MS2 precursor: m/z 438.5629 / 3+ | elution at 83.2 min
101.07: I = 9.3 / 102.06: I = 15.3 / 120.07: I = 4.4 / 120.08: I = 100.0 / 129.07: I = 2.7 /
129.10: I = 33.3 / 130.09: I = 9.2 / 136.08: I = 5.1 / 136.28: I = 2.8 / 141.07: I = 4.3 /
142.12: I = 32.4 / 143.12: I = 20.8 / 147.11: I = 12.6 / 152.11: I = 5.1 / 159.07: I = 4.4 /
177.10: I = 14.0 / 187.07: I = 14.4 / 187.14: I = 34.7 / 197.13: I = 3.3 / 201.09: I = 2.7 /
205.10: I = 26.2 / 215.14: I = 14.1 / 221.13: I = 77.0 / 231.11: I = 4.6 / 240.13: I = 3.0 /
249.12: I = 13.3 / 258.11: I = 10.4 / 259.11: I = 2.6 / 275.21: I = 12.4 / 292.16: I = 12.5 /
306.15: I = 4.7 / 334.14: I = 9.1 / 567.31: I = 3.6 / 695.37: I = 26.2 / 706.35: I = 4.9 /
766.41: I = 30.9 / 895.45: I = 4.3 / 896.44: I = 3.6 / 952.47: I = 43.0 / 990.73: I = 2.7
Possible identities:
1. ITFGEAGAEYKK | 99%
Monoisotopic mass: 1312.6663 Da; Mass error: +0.4 ppm; Backbone bonds with an ion: 8 of 11; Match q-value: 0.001; Neutral mass: 1312.667 Da
Assigned peaks:
101.07: I = 9.3 int. AG-CO / 102.06: I = 15.3 immonium E / 120.07: I = 4.4 n/a / 120.08: I = 100.0 immonium F / 129.07: I = 2.7 int. AG /
129.10: I = 33.3 y(1)-H2O / 130.09: I = 9.2 y(1)-NH3 / 136.08: I = 5.1 immonium Y / 136.28: I = 2.8 n/a / 141.07: I = 4.3 n/a /
142.12: I = 32.4 n/a / 143.12: I = 20.8 n/a / 147.11: I = 12.6 y(1) / 152.11: I = 5.1 n/a / 159.07: I = 4.4 int. GE-CO /
177.10: I = 14.0 int. FG-CO / 187.07: I = 14.4 int. GE / 187.14: I = 34.7 a(2) / 197.13: I = 3.3 b(2)-H2O / 201.09: I = 2.7 int. EA /
205.10: I = 26.2 int. FG / 215.14: I = 14.1 b(2) / 221.13: I = 77.0 int. TF-CO / 231.11: I = 4.6 int. TF-H2O / 240.13: I = 3.0 n/a /
249.12: I = 13.3 int. TF / 258.11: I = 10.4 int. GEA / 259.11: I = 2.6 n/a / 275.21: I = 12.4 y(2) / 292.16: I = 12.5 int. YK /
306.15: I = 4.7 int. TFG / 334.14: I = 9.1 int. FGE / 567.31: I = 3.6 y(4) / 695.37: I = 26.2 y(6) / 706.35: I = 4.9 n/a /
766.41: I = 30.9 y(7) / 895.45: I = 4.3 y(8) / 896.44: I = 3.6 n/a / 952.47: I = 43.0 y(9) / 990.73: I = 2.7 n/a

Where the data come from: Sample conditions: organism: Helicobacter pylori. The peptides result from digestion with trypsin.